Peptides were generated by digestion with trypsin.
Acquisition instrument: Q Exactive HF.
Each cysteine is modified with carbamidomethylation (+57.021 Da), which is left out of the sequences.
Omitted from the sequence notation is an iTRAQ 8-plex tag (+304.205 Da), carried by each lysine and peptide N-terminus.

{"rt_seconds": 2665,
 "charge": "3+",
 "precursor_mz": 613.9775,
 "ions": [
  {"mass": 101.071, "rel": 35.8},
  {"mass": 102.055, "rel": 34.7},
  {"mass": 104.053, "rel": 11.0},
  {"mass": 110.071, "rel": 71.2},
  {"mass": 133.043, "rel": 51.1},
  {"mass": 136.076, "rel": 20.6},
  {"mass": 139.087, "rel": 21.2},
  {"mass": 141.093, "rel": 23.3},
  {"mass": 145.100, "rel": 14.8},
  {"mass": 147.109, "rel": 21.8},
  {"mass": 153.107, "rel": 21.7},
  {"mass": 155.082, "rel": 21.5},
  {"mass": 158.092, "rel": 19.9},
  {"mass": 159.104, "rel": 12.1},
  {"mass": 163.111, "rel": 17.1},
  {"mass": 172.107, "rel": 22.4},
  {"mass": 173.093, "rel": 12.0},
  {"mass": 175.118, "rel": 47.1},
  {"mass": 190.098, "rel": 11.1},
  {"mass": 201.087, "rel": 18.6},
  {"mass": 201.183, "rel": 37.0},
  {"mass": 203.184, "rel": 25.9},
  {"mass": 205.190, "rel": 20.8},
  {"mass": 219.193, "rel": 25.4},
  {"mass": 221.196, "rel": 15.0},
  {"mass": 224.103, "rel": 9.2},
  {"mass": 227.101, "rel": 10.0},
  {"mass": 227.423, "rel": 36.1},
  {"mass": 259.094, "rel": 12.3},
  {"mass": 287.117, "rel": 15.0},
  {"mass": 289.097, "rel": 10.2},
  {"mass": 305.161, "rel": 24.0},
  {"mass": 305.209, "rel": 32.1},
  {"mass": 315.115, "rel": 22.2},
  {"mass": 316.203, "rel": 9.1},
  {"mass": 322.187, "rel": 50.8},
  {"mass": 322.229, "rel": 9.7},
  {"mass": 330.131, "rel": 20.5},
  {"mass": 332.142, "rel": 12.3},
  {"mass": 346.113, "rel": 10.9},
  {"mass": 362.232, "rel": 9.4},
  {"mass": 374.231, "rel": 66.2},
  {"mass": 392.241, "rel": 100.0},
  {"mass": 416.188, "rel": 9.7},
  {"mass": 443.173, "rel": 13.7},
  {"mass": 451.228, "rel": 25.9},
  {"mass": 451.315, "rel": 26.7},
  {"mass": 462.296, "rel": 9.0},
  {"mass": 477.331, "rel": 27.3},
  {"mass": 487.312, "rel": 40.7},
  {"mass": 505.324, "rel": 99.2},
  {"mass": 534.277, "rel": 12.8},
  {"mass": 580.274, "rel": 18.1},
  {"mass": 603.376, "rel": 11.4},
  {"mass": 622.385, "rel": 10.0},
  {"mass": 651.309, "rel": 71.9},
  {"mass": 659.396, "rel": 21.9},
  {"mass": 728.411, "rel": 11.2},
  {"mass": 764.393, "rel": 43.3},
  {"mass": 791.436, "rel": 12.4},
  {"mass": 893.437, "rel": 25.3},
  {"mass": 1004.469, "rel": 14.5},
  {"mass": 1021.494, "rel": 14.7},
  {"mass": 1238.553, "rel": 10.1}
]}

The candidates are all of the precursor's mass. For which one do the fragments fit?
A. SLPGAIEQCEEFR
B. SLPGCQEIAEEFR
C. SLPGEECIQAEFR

B fits best. Compare the matched b and y ions: 8 for A, 12 for B and 7 for C.

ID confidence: confident, 99%
Peak identities: imm(Q) (101.071), imm(E) (102.055), imm(C(cam)) (133.043), internal PG (155.082), y(1)-NH3 (158.092), internal AE-CO (173.093), y(1) (175.118), internal AE (201.087), internal EE (259.094), internal CQ (289.097), y(2)-NH3 (305.161), y(2) (322.187), internal AEE (330.131), b(1) (392.241), internal PGCQ (443.173), y(3) (451.228), a(2) (477.331), b(2)-H2O (487.312), b(2) (505.324), y(4) (580.274), y(5) (651.309), b(4) (659.396), y(6) (764.393), y(7) (893.437), y(8)-NH3 (1004.469), y(8) (1021.494), y(10) (1238.553)